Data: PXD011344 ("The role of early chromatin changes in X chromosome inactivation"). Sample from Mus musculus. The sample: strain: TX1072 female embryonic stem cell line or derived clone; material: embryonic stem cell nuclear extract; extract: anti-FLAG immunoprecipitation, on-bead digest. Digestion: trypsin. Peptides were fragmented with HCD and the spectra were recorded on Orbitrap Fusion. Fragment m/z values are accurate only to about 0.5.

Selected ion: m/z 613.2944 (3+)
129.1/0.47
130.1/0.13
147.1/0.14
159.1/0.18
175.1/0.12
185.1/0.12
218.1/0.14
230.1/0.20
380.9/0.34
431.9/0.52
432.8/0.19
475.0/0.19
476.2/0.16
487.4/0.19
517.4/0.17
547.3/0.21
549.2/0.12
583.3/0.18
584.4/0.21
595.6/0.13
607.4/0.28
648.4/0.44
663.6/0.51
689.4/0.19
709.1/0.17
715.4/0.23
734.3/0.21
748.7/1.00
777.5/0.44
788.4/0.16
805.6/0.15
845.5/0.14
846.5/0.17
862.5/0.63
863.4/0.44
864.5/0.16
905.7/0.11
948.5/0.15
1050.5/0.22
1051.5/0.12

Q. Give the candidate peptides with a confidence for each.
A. KKMEDGVGCLETAEEAK (confidence 0.99)

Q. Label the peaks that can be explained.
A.
- y1-18 or b2^2, 129.1
- y1, 147.1
- y2, 218.1
- b9^2, 475.0
- b4, 517.4
- y5, 547.3
- p-18^3, 607.4
- y6, 648.4
- b6, 689.4
- y7, 777.5
- b7, 788.4
- b8, 845.5
- b16^2 or y16-18^2, 846.5
- b9, 948.5
- y10, 1050.5
- y10 isotope, 1051.5

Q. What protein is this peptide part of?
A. Myosin-9 (Myh9, Q8VDD5), residues 1371 to 1387.